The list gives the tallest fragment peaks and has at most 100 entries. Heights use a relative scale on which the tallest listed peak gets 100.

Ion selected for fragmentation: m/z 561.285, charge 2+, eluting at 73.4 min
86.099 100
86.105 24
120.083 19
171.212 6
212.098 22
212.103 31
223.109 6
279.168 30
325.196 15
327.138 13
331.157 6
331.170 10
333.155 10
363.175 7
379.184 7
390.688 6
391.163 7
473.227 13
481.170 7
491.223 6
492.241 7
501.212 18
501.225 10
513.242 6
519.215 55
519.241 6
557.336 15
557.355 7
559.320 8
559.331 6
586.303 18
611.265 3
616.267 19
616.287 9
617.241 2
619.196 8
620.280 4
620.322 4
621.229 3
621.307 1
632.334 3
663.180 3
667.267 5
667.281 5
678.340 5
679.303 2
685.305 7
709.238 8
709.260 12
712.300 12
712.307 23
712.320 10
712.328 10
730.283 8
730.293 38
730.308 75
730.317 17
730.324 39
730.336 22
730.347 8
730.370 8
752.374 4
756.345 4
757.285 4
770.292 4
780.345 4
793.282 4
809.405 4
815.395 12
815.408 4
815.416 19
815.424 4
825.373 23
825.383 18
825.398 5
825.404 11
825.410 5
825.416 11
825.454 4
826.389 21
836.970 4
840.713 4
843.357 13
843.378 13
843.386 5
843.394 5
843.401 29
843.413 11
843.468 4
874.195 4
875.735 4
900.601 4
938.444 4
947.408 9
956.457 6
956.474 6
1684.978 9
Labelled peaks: 279.17: y2 +LF; 519.22: b5; 616.27: b6 +P; 730.31: b7 +N; 843.39: b8 +I; 956.47: b9 +L; 712.30: b7-18; 825.38: b8-18; 491.22: a5; 815.40: a8
Interpretation: QEGGFPNILF
Match confidence: 0.99
Other contenders: n/a
Modifications: none
Elemental formula: C53H76N12O15
Calculated monoisotopic mass: 1120.5553 Da
Share of listed intensity explained: 20%
Bond coverage: 5 of 9
Protein's organism: Homo sapiens
Stretches of unproven order: Q1-F5

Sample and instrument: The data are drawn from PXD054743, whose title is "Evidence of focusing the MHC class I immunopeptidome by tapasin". The origin of the sample is Homo sapiens. The workflow contained no protease digestion step. Instrument | TripleTOF 5600.